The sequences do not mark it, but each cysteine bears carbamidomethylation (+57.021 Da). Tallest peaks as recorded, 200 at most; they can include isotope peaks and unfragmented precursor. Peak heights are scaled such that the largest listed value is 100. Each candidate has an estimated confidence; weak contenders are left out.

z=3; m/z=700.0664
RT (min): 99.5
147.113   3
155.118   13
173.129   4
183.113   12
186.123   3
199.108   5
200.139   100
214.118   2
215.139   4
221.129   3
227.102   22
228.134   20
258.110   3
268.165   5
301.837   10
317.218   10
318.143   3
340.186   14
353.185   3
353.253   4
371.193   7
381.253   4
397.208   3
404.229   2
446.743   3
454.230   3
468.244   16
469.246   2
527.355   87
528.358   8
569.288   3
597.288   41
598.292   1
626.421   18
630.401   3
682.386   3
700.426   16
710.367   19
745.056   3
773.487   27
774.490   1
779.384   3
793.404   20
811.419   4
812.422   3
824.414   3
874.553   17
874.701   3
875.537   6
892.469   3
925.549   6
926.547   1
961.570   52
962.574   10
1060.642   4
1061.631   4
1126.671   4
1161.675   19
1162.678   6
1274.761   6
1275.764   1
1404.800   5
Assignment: NIPEIQEITVSTFVPLGLK
Conf.: 99%
Other candidates: none
Mods: none
Bond coverage: 12 of 18
Order not fixed by the main ion series: N1-I2, P3-E4, I5-E7, P15-L16, G17-L18
Labelled peaks: 147.113 -> y(1), 199.108 -> int(PE-CO), 200.139 -> a(2), 215.139 -> int(IT), 227.102 -> int(PE), 228.134 -> b(2), 258.110 -> int(QE), 268.165 -> int(PLG), 317.218 -> y(3), 340.186 -> int(IPE), 371.193 -> int(EIQ), 454.230 -> b(4), 468.244 -> int(PEIQ), 469.246 -> int(PEIQ) iso1, 527.355 -> y(5), 528.358 -> y(5) iso1, 597.288 -> int(PEIQE), 598.292 -> int(PEIQE) iso1, 626.421 -> y(6), 710.367 -> int(PEIQEI), 773.487 -> y(7), 774.490 -> y(7) iso1, 824.414 -> b(7), 874.553 -> y(8), 961.570 -> y(9), 962.574 -> y(9) iso1, 1060.642 -> y(10), 1161.675 -> y(11), 1162.678 -> y(11) iso1, 1274.761 -> y(12), 1275.764 -> y(12) iso1

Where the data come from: Organism(s): Sordaria macrospora. Experimental condition: strain: R19027 (wild type); genotype: wild type; genome: PRJNA391581; material: mycelium; time: 7 days; medium: BMM liquid medium; method: trypsin digestion, pH 8. Protease used: trypsin.